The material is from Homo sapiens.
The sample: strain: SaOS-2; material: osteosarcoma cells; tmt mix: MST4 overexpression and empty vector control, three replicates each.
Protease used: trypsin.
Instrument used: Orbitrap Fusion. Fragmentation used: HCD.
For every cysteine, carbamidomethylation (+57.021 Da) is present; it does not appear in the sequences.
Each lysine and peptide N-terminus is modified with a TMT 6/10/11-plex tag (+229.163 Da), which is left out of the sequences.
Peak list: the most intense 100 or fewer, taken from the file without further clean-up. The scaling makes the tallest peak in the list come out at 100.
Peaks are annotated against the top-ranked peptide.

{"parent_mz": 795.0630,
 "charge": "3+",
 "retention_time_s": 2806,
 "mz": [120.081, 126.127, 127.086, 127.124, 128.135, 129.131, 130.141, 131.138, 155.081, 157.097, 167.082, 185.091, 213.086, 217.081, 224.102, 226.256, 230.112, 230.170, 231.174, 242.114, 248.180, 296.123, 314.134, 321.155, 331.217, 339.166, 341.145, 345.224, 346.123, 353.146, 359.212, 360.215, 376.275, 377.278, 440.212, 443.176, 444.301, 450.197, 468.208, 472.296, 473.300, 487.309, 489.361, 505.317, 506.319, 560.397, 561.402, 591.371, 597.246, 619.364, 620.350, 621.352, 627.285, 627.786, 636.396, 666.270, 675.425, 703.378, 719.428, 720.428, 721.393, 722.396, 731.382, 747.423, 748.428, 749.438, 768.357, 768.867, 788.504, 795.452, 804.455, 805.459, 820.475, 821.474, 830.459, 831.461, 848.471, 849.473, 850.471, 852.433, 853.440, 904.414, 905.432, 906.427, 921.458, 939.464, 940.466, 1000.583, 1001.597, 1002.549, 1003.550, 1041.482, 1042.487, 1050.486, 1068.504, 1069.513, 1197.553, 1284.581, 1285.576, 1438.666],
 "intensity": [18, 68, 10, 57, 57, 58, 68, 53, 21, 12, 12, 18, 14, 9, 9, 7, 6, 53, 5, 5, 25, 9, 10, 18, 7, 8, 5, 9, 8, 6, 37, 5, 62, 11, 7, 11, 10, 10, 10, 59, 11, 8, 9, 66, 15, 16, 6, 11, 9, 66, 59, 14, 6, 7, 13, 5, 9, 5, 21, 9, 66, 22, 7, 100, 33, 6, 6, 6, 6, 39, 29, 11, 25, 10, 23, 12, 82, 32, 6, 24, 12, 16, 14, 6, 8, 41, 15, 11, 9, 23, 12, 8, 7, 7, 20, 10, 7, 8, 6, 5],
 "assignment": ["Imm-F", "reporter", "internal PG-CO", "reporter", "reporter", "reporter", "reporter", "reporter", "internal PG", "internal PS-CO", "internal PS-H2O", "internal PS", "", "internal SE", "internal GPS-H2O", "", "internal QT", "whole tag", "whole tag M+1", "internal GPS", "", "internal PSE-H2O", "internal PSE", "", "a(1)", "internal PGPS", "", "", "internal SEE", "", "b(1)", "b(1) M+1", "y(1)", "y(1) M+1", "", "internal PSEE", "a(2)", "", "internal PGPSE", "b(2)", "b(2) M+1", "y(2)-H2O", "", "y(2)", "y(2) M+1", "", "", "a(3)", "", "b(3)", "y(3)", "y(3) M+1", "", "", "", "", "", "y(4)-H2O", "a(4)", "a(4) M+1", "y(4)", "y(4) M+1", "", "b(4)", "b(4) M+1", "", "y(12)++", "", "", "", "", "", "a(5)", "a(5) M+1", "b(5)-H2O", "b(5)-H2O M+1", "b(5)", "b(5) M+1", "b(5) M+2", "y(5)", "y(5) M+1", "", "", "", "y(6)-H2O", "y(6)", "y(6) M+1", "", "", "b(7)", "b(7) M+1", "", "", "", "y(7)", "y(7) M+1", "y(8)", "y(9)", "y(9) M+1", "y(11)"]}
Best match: ELFQTPGPSEESMTDEK - near certain
Modifications: only the fixed ones | Precursor mass error: +0.2 ppm | Share of listed intensity explained: 82% | Bond coverage: 16 of 16 | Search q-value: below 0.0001 | Protein match: Proliferation marker protein Ki-67 (MKI67, P46013) | Position in protein: 1107-1123 | Taxon: Homo sapiens | Neutral mass: 2382.167 Da | Stretches of unproven order: none